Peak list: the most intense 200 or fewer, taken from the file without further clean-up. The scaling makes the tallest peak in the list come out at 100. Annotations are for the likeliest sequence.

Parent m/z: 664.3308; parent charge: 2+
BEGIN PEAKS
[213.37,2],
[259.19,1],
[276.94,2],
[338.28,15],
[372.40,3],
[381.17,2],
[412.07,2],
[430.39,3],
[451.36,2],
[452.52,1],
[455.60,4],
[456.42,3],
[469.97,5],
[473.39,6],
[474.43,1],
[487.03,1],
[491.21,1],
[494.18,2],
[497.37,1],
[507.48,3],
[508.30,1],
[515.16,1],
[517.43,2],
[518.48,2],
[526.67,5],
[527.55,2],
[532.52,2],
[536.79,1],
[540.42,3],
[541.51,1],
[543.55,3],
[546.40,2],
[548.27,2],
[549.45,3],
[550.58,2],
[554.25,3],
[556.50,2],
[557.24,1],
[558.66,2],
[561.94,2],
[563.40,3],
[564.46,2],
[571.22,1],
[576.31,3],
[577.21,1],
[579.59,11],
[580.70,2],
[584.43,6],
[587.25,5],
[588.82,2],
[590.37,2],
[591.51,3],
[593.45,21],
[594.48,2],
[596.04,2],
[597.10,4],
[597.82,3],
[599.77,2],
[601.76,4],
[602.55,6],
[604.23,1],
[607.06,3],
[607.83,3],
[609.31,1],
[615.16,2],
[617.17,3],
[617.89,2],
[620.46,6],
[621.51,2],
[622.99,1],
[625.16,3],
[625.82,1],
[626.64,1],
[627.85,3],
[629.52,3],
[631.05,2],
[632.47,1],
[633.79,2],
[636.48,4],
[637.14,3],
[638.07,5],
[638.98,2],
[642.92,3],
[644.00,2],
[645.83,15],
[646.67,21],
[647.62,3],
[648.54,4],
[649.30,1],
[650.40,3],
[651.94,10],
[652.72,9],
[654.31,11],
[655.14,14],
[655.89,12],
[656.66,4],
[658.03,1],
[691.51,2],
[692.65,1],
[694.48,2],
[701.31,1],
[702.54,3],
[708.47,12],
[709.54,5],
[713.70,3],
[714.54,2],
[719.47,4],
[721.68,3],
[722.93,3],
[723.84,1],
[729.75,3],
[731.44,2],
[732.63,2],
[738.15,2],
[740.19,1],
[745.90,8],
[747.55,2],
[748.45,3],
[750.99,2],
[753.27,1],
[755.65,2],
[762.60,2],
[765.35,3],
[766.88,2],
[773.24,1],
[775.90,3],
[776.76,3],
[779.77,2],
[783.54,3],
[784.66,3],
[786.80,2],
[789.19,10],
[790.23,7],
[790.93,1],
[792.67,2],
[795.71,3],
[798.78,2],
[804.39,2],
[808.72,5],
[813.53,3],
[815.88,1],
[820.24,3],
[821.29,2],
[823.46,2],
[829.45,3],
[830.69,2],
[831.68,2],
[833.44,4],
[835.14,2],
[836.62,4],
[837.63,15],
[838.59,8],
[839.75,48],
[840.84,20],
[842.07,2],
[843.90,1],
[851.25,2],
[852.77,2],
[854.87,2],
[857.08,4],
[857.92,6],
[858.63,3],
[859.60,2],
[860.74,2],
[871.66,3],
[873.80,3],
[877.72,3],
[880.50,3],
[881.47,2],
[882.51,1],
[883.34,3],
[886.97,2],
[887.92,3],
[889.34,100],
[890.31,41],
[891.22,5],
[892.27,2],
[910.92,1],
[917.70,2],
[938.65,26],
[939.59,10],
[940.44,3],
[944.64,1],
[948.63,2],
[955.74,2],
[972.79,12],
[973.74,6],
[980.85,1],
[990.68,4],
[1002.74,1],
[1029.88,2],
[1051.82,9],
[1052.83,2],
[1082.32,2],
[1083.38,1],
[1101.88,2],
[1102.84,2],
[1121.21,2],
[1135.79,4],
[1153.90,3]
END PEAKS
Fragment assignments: {"338.28": "y2", "372.40": "b3-H2O", "451.36": "y3", "473.39": "b4-H2O", "474.43": "b4-H2O isotope", "579.59": "y4", "580.70": "y4 isotope", "602.55": "b5-H2O", "620.46": "b5", "621.51": "b5 isotope", "708.47": "y5", "709.54": "y5 isotope", "837.63": "y6", "838.59": "y6 isotope", "938.65": "y7", "939.59": "y7 isotope", "972.79": "b8-H2O", "990.68": "b8", "1051.82": "y8", "1052.83": "y8 isotope", "1135.79": "b9-H2O"}
First choice: EFLTEEQIYR
Confidence: confident
Precursor mass error: +1.1 ppm
Cleavages seen: 7 of 9
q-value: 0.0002
Neutral mass: 1326.647 Da
Residues the ladder does not order: E1-F2, Y9-R10

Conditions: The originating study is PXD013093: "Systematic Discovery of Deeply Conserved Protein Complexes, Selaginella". The sample was sourced from Selaginella moellendorffii. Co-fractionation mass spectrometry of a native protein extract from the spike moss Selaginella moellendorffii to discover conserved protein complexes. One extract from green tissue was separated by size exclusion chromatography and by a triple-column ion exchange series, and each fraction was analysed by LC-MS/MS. Sample details: run type: fraction series; material: green tissue; extract: native protein extract, size exclusion chromatography; fraction: SEC fraction 03. Proteins were cut into peptides with trypsin. MS used: Orbitrap Fusion Lumos. MS2 resolution: low (0.5 m/z tolerance).